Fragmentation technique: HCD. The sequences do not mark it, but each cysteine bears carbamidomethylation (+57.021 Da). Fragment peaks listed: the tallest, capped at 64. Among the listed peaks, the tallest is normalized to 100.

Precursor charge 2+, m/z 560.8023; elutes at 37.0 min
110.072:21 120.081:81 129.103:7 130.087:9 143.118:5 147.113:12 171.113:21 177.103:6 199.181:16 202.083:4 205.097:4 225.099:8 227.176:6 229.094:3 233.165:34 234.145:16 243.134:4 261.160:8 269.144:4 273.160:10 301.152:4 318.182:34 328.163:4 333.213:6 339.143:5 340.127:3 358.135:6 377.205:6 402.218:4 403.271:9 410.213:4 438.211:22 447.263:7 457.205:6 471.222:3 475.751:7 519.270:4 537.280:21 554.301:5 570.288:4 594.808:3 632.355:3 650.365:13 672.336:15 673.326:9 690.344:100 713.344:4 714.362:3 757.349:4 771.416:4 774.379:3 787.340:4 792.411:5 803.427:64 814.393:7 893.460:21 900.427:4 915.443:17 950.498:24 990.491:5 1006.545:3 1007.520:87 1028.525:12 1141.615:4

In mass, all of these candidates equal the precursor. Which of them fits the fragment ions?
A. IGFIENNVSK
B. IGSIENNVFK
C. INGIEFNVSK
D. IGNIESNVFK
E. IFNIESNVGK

Answer: A

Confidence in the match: secure
Peak annotations:
147.113: y1 +K
234.145: y2 +S
333.213: y3 +V
690.344: y6 +ENN
803.427: y7 +I
402.218: y7^2+
950.498: y8 +F
475.751: y8^2+
1007.520: y9 +G
171.113: b2 +IG
318.182: b3 +F
129.103: y1-H2O
130.087: y1-NH3
672.336: y6-H2O
990.491: y9-NH3
143.118: a2
177.103: int. GF-CO
205.097: int. GF
229.094: int. NN
233.165: int. FI-CO
243.134: int. IE
261.160: int. FI
301.152: int. NVS
328.163: int. NNV
340.127: int. ENN-H2O
358.135: int. ENN
457.205: int. ENNV
471.222: int. IENN
120.081: imm F